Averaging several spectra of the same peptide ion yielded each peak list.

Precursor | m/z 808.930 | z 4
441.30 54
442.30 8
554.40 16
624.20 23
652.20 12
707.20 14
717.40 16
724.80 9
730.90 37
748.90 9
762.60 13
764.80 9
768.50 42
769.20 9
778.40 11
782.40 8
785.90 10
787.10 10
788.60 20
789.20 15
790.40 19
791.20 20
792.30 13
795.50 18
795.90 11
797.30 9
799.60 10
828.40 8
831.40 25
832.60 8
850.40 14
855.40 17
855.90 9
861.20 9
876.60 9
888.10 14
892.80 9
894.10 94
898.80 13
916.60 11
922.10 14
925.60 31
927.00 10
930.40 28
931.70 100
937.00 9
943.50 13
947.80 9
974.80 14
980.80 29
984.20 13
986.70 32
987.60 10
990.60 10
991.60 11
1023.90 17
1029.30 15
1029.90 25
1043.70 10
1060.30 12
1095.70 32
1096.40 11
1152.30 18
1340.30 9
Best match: GTQGKIVDLMKQLDEDTVFALVNYIFFK, 0.99
Formula: C150H234N34O43S | Monoisotopic mass: 3231.6890 Da | Intensity explained: 49% | From protein: Alpha-1-antiproteinase (Serpina1, P17475) | Protein positions: 182-209 | Organism: Rattus norvegicus
Fragment annotation: 441.30 (y3 +FFK), 554.40 (y4 +I), 717.40 (y5 +Y), 831.40 (y6 +N), 930.40 (y7 +V), 937.00 (b17^2), 986.70 (b18^2 +V), 1060.30 (b19^2 +F), 768.50 (b21^3 +AL), 1340.30 (b24^2 +VNY), 894.10 (b24^3), 931.70 (b25^3 +I), 782.40 (b8-17), 707.20 (b13^2 or b19^3), 730.90 (y18^3 or b20^3), 1043.70 (y8 or b10), 1095.70 (y18^2 or b20^2), 1152.30 (b21^2 or y19-18^2), 442.30 (y3 13C), 832.60 (y6 13C)

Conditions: The sample analysed here came from Rattus norvegicus. Fragmentation mode: CID. Low-resolution MS/MS; allow 0.5 m/z on fragment masses.